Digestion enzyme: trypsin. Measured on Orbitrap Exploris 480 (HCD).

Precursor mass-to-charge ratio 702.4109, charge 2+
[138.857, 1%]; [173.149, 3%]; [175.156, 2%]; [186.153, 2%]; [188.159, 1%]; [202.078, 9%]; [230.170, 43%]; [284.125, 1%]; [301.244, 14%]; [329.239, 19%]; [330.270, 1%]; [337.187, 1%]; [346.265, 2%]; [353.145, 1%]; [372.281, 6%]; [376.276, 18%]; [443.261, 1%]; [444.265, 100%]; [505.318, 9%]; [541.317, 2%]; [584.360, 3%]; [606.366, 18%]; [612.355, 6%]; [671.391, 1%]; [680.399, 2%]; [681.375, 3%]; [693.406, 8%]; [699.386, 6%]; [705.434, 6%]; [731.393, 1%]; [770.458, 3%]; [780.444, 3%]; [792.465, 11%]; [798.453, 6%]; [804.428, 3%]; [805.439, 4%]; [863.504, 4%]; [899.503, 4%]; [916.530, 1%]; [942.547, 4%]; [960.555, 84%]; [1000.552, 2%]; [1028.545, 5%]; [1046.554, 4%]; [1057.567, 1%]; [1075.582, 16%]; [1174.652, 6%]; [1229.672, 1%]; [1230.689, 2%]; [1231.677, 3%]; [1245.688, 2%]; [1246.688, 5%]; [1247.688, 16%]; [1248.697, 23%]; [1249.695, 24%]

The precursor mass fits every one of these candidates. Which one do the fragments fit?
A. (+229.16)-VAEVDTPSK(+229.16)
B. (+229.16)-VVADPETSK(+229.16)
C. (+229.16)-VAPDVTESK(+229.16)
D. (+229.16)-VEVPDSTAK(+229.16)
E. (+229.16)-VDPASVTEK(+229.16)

Choice E ((+229.16)-VDPASVTEK(+229.16)). Series b and y, matched ions: 4 for A, 5 for B, 7 for C, 4 for D and 16 for E.

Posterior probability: 0.99
Fragment assignments:
376.276 → y1 +K(+229.16)
505.318 → y2 +E
606.366 → y3 +T
705.434 → y4 +V
792.465 → y5 +S
863.504 → y6 +A
960.555 → y7 +P
1075.582 → y8 +D
329.239 → b1 +(+229.16)-V
444.265 → b2 +D
541.317 → b3 +P
612.355 → b4 +A
699.386 → b5 +S
798.453 → b6 +V
899.503 → b7 +T
1028.545 → b8 +E
942.547 → y7-H2O
1057.567 → y8-H2O
681.375 → b5-H2O
780.444 → b6-H2O
301.244 → a1
584.360 → a4
671.391 → a5
770.458 → a6
1000.552 → a8
693.406 → prec-H2O²⁺
284.125 → int. DPA
230.170 → tag ion